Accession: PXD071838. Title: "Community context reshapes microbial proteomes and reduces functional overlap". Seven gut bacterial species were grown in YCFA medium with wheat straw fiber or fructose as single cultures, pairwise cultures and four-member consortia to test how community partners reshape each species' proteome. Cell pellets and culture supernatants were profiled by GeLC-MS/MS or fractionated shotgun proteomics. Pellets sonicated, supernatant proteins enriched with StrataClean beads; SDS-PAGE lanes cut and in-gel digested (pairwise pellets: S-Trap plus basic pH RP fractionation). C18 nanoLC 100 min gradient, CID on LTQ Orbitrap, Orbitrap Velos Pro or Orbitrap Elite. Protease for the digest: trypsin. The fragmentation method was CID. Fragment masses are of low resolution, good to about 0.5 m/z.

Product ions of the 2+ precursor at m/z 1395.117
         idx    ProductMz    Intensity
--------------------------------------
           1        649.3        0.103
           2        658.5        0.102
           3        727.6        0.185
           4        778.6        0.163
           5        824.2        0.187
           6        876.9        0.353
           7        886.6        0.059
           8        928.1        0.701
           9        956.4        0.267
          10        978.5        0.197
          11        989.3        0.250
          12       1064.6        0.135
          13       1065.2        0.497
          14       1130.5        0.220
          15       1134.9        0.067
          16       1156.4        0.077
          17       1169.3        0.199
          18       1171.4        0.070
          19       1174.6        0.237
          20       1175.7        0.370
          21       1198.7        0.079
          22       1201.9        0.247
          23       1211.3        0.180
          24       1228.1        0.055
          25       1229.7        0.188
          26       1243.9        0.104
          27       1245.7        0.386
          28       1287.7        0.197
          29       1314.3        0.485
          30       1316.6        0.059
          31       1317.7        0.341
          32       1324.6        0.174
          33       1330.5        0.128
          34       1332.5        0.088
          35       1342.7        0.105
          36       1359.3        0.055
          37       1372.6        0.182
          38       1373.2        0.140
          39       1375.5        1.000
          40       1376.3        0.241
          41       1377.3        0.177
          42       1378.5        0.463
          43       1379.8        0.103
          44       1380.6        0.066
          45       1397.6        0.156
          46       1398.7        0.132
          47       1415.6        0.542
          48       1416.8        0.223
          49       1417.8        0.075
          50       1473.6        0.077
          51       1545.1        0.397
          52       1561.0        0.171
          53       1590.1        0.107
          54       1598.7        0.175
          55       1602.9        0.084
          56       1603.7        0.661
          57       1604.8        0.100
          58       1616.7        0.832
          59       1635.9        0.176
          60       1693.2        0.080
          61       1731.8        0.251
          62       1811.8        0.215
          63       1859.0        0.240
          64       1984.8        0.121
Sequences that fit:
* M(+15.99)ADAVIEANQGAEVEAPVAEEVSEDAE, 90%
Modified residues: oxidation on M1
Formula: C114H181N29O50S
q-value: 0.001
Protein: Small ribosomal subunit protein uS2 (rpsB, A0A1M5YT62)
Measured neutral mass: 2788.219 Da
Order taken from the database: M1-N9, Q10-A12, P17-V18, A19-E20, V22-E27
Peak annotations: 1415.6 -> b14+ | 1245.7 -> y12+ | 1859.0 -> y18+ | 1174.6 -> y11+ | 1416.8 -> b14+ isotope | 1811.8 -> b18+ | 978.5 -> y9+ | 1598.7 -> b16-NH3+ | 778.6 -> y7+ | 649.3 -> y6+ | 1602.9 -> y15+ | 1156.4 -> y11-H2O+ | 1473.6 -> y14+ | 1316.6 -> b13+